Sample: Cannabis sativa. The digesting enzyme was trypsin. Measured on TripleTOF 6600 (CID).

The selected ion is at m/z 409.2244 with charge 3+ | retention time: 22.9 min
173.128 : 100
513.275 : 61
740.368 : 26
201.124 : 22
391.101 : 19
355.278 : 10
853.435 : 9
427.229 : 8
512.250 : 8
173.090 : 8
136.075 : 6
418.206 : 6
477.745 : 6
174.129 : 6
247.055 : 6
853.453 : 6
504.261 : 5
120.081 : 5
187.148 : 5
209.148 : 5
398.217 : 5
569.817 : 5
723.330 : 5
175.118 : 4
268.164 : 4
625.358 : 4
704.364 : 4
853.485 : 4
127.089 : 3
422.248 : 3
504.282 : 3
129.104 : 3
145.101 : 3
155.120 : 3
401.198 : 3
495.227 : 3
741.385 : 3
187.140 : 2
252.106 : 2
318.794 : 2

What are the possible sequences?
SLATLDLNHNK
ID confidence: 0.99

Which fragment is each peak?
mz,ion
398.217,y3+
512.250,y4+
740.368,y6+
853.453,y7+
427.229,y7++
477.745,y8++
513.275,y9++
569.817,y10++
201.124,b2+
129.104,y1-H2O+
495.227,y4-NH3+
723.330,y6-NH3+
504.261,y9-H2O++
173.128,a2+

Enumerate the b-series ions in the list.
b2.

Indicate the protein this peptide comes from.
Leucine-rich repeat-containing N-terminal plant-type domain-containing protein (G4B88_012291, A0A7J6I592), residues 327 to 337; the same sequence is also encoded elsewhere (other genes: 2).

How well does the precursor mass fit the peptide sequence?
Theoretical m/z = 409.2227, thus error = +4.2 ppm.